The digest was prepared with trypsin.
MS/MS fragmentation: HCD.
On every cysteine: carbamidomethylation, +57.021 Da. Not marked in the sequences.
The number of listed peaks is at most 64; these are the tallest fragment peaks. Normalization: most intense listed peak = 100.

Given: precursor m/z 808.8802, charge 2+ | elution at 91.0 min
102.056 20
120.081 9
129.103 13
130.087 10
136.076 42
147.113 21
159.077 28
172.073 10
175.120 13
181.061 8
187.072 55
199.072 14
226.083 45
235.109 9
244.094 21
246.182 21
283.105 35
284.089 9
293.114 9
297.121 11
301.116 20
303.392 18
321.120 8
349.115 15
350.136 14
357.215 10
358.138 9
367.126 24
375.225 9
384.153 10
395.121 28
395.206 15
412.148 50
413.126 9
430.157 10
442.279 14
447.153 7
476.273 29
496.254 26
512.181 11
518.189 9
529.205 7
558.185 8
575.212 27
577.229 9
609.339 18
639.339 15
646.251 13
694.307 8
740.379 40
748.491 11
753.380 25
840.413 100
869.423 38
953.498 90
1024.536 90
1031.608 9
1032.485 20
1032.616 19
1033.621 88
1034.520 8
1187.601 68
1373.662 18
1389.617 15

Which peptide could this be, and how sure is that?
#1 ENGEYALSNYTEVK [confident]

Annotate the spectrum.
y1 = 147.11; y2 = 246.18; y3 = 375.23; y4 = 476.27; y5 = 639.34; y6 = 753.38; y7 = 840.41; y8 = 953.50; y9 = 1024.54; y10 = 1187.60; y12 = 1373.66; b2 = 244.09; b3 = 301.12; b4 = 430.16; y1-18 = 129.10; y1-17 = 130.09; y3-18 = 357.22; b2-18 = 226.08; b3-18 = 283.11; b3-17 = 284.09; b4-18 = 412.15; b5-18 = 575.21; b6-18 = 646.25; a1 = 102.06; internal GE-28 = 159.08; internal NG = 172.07; internal GE = 187.07; internal YA = 235.11; internal EY = 293.11; internal GEY = 350.14; immonium Y = 136.08

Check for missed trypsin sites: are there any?
No missed sites.

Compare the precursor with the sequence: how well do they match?
Using the theoretical m/z of 808.8756, one obtains an error of +5.7 ppm.

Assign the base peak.
You are looking at y7 at m/z 840.413, which corresponds to the last 7 residues (SNYTEVK), charge 1+.

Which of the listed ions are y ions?
y1, y2, y3, y4, y5, y6, y7, y8, y9, y10 and y12.